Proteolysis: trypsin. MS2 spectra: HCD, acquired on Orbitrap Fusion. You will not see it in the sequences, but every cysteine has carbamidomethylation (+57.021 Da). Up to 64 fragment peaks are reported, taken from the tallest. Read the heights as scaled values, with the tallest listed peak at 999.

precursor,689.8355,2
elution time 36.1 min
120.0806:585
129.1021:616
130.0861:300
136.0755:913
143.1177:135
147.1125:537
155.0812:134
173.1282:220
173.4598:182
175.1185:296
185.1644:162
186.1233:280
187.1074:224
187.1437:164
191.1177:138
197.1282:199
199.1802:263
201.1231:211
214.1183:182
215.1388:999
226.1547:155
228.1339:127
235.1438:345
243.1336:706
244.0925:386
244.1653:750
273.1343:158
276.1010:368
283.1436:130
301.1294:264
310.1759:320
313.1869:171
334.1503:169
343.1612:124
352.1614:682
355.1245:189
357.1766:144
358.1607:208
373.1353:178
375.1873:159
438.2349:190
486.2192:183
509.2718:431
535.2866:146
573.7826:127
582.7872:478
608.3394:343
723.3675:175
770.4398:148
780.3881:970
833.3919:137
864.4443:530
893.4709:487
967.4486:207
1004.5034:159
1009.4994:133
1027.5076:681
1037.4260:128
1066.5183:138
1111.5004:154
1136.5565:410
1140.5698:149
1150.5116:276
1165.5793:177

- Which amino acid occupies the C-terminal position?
  K (lysine).

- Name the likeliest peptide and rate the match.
  * DVHYSIEFGSPK: 99%

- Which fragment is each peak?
  imm. F at 120.0806, y1-H2O at 129.1021, y1-NH3 at 130.0861, imm. Y at 136.0755, y1 at 147.1125, a2 at 187.1074, y2-H2O at 226.1547, y2 at 244.1653, y3-H2O at 313.1869, b3-H2O at 334.1503, b3 at 352.1614, y5 at 535.2866, y10-H2O²⁺ at 573.7826, y10²⁺ at 582.7872, y8 at 864.4443, y9-H2O at 1009.4994, y9 at 1027.5076